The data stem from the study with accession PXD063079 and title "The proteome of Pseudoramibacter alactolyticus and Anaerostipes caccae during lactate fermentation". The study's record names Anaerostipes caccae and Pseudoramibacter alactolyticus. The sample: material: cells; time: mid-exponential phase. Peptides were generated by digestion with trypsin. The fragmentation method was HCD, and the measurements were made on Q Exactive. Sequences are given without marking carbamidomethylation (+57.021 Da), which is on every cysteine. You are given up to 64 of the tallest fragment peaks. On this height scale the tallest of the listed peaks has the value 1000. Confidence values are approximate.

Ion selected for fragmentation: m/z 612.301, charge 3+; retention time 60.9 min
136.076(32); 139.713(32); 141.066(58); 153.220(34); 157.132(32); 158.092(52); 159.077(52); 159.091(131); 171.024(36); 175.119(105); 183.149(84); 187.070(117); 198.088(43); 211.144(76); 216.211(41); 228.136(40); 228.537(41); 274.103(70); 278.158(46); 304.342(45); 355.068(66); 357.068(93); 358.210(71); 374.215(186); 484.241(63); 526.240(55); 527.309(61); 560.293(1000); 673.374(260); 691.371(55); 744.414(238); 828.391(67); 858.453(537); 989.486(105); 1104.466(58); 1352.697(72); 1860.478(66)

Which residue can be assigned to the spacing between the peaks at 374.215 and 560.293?
That is a gap of 186.078, so it matches tryptophan (W) (residue mass 186.079).

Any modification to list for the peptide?
The answer is no.

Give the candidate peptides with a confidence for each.
ADSPLFNTMNAIWQAR
Confidence in the match: very strong
Also possible: none found

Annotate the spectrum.
175.119,y1
374.215,y3
560.293,y4
673.374,y5
744.414,y6
858.453,y7
989.486,y8
187.070,b2
274.103,b3
484.241,b5
158.092,y1-NH3
828.391,b8-H2O
159.077,a2
183.149,internal PL-CO
211.144,internal PL
358.210,internal PLF
159.091,Imm-W

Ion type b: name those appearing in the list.
b2, b3 and b5.

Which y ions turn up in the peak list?
y1, y3, y4, y5, y6, y7 and y8.